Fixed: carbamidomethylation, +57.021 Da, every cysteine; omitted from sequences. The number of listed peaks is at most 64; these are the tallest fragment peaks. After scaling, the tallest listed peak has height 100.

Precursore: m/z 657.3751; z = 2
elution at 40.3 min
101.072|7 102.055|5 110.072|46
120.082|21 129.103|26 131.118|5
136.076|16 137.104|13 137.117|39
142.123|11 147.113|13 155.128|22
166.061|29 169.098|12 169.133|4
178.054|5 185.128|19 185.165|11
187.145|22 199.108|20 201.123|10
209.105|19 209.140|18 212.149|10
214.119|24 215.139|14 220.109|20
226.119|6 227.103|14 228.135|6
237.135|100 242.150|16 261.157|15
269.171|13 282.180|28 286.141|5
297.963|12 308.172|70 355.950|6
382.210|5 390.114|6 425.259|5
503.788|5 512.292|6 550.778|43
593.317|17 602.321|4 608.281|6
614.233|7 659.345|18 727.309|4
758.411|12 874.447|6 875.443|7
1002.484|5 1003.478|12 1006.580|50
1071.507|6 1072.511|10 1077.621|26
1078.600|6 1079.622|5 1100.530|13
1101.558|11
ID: VHAPGLNLSGVGGK(+8.01)
Chance of being right: 0.99
Other contenders: none close
Modifications: a heavy SILAC label on K14 | Molecular formula: C51[13C]6H96N16[15N]2O17 | Monoisotopic mass: 1312.7343 Da | Backbone bonds with an ion: 7 of 13 | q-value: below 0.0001 | Protein: Neuroblast differentiation-associated protein AHNAK (AHNAK, Q09666) | Precursor neutral mass: 1312.736 Da
Ion assignments: 110.072: imm. H, 137.117: y1-H2O, 155.128: y1, 209.140: a2, 212.149: y2, 214.119: GVG internal, 226.119: APG internal, 237.135: b2, 269.171: y3, 308.172: b3, 382.210: PGLN internal, 425.259: y5, 512.292: y6, 1006.580: y11, 1077.621: y12

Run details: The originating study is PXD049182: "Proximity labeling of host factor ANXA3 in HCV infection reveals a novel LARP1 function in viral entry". Digest: trypsin. Recorded with HCD fragmentation (instrument: Q Exactive).